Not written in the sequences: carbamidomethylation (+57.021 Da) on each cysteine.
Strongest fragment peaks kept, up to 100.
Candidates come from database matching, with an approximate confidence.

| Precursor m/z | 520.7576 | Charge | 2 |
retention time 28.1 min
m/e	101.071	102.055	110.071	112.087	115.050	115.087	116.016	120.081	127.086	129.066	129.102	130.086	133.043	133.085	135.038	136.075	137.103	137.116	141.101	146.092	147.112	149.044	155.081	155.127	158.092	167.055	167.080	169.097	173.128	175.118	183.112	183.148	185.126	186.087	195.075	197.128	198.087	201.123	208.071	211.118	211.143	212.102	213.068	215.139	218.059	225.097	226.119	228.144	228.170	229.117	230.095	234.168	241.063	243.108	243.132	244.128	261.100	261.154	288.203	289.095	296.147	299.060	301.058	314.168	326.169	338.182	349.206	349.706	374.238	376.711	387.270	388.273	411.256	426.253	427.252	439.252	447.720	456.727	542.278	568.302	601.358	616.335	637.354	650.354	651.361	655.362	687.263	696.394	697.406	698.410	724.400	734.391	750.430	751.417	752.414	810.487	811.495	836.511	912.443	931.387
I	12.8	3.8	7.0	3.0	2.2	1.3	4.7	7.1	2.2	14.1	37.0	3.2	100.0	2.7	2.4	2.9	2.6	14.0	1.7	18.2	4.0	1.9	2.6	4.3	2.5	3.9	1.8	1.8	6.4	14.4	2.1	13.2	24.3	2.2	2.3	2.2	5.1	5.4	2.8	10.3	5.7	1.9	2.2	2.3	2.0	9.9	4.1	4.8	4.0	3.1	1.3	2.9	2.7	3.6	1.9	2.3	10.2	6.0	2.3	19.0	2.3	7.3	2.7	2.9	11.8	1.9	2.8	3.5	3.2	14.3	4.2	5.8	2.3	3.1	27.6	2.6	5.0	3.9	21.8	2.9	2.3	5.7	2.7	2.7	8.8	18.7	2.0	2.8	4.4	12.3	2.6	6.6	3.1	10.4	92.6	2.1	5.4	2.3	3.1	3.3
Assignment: AGCPLDLER(+10)
Confidence in the match: 0.99
Not ruled out: none
Modified residues: a heavy SILAC label on R9 | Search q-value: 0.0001 | Species: Homo sapiens | Precursor neutral mass: 1039.501 Da
Ions assigned: 101.07 is a2; 102.06 is immonium E; 129.07 is b2; 133.04 is immonium C(cam); 185.13 is y1; 261.10 is a3; 289.10 is b3; 314.17 is y2; 326.17 is int(PLD); 376.71 is y6++; 427.25 is y3; 439.25 is int(PLDL); 447.72 is y7-H2O++; 456.73 is y7++; 542.28 is y4; 637.35 is y5-H2O; 655.36 is y5; 752.41 is y6; 912.44 is y7

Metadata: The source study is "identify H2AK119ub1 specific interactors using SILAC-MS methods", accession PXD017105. Taxon: Homo sapiens. The proteins had been digested by trypsin. Instrument: Q Exactive (fragmentation by HCD).